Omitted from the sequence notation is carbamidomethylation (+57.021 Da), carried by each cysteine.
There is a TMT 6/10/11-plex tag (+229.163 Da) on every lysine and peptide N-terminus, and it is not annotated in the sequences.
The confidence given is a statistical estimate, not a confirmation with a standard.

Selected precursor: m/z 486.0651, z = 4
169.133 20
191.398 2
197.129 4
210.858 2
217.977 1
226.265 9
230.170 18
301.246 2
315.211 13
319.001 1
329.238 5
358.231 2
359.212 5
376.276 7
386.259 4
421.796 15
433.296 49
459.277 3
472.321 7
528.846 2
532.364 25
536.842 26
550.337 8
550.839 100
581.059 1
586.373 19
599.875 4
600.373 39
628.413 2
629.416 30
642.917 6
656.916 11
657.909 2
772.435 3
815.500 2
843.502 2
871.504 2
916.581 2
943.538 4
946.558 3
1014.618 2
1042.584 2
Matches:
1) VGVKEEVLPVGK (0.99)
PTMs: only the fixed ones; Chemical formula: C81[13C]12H160N17[15N]3O23; Precursor error: +1.8 ppm; Explained intensity: 78%; Organism: Homo sapiens; Precursor neutral mass: 1940.231 Da; Residues the ladder does not order: V3-K4
Peak identities: 169.133 [int PV-CO], 197.129 [int PV], 230.170 [cleaved tag], 301.246 [a1], 315.211 [y4++], 329.238 [b1], 376.276 [y1], 386.259 [b2], 421.796 [b4++], 433.296 [y2], 532.364 [y3], 550.839 [b6++], 586.373 [int VKE], 600.373 [b7++], 629.416 [y4], 656.916 [b8++]

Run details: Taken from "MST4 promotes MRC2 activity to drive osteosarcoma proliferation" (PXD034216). The sample under study is from Homo sapiens. Protein digestion was performed with trypsin. Spectra from Orbitrap Fusion, fragmentation method HCD.